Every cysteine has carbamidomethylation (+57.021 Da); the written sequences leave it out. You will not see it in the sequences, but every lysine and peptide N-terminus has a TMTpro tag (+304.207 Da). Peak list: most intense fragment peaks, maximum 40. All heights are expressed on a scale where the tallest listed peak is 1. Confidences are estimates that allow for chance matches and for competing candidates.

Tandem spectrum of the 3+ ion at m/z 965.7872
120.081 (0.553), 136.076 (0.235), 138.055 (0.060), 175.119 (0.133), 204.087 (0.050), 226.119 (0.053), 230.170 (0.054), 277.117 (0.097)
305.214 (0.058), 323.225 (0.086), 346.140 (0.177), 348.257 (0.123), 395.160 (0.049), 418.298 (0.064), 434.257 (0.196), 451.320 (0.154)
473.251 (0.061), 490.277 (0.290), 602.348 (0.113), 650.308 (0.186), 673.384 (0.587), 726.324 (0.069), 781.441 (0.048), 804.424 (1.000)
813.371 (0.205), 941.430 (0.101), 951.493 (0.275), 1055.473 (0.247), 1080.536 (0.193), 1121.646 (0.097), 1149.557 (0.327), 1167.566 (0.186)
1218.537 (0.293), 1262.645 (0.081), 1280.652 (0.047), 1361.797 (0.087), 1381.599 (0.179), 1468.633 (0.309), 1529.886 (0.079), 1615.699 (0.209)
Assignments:
m/z 120.081: F immonium
m/z 136.076: Y immonium
m/z 175.119: y1
m/z 277.117: FE internal
m/z 305.214: cleaved tag
m/z 434.257: b1
m/z 473.251: y4-NH3
m/z 490.277: y4
m/z 602.348: b3
m/z 650.308: y5
m/z 673.384: b4
m/z 804.424: b5
m/z 813.371: y6
m/z 941.430: y7
m/z 951.493: b6
m/z 1055.473: y8
m/z 1080.536: b7
m/z 1149.557: b8-H2O
m/z 1167.566: b8
m/z 1218.537: y9
m/z 1262.645: b9-H2O
m/z 1280.652: b9
m/z 1381.599: y10
m/z 1468.633: y11
m/z 1615.699: y12
Proposed sequence: EPAAMFESLFSYYNQYCPAFR (confident, 99%)
Elemental formula: C128[13C]7H188N28[15N]2O37S2 | Theoretical neutral mass: 2894.3369 Da | Mass error: +1.0 ppm | Explained intensity: 83% | Backbone bonds with an ion: 17 of 20 | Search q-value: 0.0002 | Taxon: Rattus norvegicus | Stretches of unproven order: P2-A3, P18-F20

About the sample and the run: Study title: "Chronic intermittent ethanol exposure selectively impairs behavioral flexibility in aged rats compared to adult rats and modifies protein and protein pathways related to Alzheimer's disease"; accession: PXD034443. Derived from Rattus norvegicus. Recorded for this sample: material: hippocampus; time: aged (70 weeks old at start); tmt mix: ethanol gavage and water gavage rats; fraction: 16. Digestion protease: trypsin. Acquired on Q Exactive HF.